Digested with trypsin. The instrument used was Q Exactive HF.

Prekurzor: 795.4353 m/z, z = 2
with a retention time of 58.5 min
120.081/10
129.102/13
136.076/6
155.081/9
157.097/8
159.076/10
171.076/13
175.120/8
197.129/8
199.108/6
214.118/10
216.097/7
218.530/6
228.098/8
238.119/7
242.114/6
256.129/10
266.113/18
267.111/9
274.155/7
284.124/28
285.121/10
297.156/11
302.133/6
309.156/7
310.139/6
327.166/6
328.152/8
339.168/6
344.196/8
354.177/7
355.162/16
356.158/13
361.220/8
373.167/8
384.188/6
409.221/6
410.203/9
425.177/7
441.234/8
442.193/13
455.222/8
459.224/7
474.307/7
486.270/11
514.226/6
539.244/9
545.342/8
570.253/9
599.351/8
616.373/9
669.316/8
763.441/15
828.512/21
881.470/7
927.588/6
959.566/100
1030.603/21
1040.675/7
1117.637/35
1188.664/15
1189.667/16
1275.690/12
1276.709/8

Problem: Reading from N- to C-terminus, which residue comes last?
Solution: R, that is, arginine.

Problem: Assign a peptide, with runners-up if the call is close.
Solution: VGGTSASAPVFAAIVSR [0.99]

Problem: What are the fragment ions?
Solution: [(175.120, "y(1)"), (361.220, "y(3)"), (474.307, "y(4)"), (545.342, "y(5)"), (616.373, "y(6)"), (763.441, "y(7)"), (959.566, "y(9)"), (1030.603, "y(10)"), (1117.637, "y(11)"), (1188.664, "y(12)"), (1275.690, "y(13)"), (157.097, "b(2)"), (214.118, "b(3)"), (344.196, "y(3)-NH3"), (599.351, "y(6)-NH3"), (297.156, "b(4)-H2O"), (384.188, "b(5)-H2O"), (455.222, "b(6)-H2O"), (129.102, "a(2)"), (159.076, "internal GT"), (197.129, "internal PV"), (216.097, "internal GGT"), (238.119, "internal SAP-H2O"), (256.129, "internal SAP"), (327.166, "internal ASAP"), (486.270, "internal PVFAA"), (120.081, "F immonium"), (1189.667, "y(12) iso1")]

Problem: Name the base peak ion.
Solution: The signal at m/z 959.566 is annotated y(9): the last 9 residues (PVFAAIVSR), charge 1+.